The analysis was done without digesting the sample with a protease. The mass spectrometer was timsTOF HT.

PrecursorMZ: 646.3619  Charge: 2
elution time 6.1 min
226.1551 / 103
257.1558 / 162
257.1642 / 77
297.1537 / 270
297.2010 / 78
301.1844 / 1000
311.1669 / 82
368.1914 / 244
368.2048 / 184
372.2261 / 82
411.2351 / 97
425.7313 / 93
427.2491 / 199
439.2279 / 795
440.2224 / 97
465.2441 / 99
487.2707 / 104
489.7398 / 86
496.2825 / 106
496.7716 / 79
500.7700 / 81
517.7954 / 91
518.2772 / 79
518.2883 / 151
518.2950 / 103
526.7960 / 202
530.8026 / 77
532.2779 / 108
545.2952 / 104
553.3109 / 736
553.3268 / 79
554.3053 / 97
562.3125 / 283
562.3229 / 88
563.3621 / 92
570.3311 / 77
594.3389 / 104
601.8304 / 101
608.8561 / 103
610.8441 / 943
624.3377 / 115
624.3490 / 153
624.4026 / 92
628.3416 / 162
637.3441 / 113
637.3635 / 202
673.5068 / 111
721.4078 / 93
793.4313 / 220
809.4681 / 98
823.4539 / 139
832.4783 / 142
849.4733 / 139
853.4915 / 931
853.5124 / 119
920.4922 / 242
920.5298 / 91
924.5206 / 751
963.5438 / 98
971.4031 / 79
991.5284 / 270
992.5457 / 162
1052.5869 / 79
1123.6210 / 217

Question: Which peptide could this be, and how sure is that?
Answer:
1. APAQAPKGAQAPKG - 0.99

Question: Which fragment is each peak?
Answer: 301.1844 -> y3; 372.2261 -> y4; 628.3416 -> y7; 853.4915 -> y9; 427.2491 -> y9 2+; 924.5206 -> y10; 1052.5869 -> y11; 526.7960 -> y11 2+; 1123.6210 -> y12; 562.3125 -> y12 2+; 610.8441 -> y13 2+; 368.1914 -> b4; 439.2279 -> b5; 721.4078 -> b8; 920.4922 -> b10; 991.5284 -> b11; 518.2772 -> b6-H2O; 487.2707 -> b11-H2O 2+; 411.2351 -> a5; 637.3635 -> parent-H2O 2+; 226.1551 -> internal-PK; 297.1537 -> internal-PAQ; 465.2441 -> internal-PAQAP; 553.3109 -> internal-PKGAQA

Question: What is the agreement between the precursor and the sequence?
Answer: Theory gives m/z 646.3595; the error is then +3.7 ppm.

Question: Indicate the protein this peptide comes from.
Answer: Large ribosomal subunit protein eL29 (Rpl29, P47915), residues 139 to 152.

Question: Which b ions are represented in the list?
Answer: b4, b5, b8, b10 and b11.

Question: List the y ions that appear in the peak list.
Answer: y3, y4, y7, y9, y10, y11, y12 and y13.